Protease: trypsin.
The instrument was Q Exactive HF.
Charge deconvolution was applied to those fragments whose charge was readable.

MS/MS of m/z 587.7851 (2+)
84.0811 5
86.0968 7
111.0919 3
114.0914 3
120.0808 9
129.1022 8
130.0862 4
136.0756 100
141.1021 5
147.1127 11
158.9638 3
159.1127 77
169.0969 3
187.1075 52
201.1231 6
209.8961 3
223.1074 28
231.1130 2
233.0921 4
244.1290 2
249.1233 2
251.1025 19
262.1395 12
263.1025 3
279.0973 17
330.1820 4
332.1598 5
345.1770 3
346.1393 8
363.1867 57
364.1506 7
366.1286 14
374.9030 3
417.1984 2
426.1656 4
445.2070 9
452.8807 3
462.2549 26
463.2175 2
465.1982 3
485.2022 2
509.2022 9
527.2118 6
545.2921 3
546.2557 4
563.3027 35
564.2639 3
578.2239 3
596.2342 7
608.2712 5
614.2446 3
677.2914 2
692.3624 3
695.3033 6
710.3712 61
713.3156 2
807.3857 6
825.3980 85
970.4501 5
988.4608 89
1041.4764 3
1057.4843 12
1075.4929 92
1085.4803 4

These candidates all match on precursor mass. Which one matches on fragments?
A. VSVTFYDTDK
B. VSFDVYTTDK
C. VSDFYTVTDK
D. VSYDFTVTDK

VSYDFTVTDK, choice D.

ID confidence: 99%
Ions assigned: 147.1127 [y1] | 262.1395 [y2] | 363.1867 [y3] | 462.2549 [y4] | 563.3027 [y5] | 710.3712 [y6] | 825.3980 [y7] | 988.4608 [y8] | 1075.4929 [y9] | 187.1075 [b2] | 465.1982 [b4] | 713.3156 [b6] | 129.1022 [y1-H2O] | 130.0862 [y1-NH3] | 244.1290 [y2-H2O] | 345.1770 [y3-H2O] | 545.2921 [y5-H2O] | 692.3624 [y6-H2O] | 807.3857 [y7-H2O] | 970.4501 [y8-H2O] | 1057.4843 [y9-H2O] | 169.0969 [b2-H2O] | 332.1598 [b3-H2O] | 695.3033 [b6-H2O] | 159.1127 [a2] | 201.1231 [int TV] | 223.1074 [int SY-CO] | 231.1130 [int FT-H2O] | 233.0921 [int SY-H2O] | 249.1233 [int FT] | 251.1025 [int SY] | 263.1025 [int DF] | 279.0973 [int YD] | 346.1393 [int DFT-H2O] | 364.1506 [int DFT] | 366.1286 [int SYD] | 417.1984 [int TVTD] | 426.1656 [int YDF] | 463.2175 [int DFTV] | 527.2118 [int YDFT] | 84.0811 [imm. K-NH3] | 120.0808 [imm. F] | 136.0756 [imm. Y]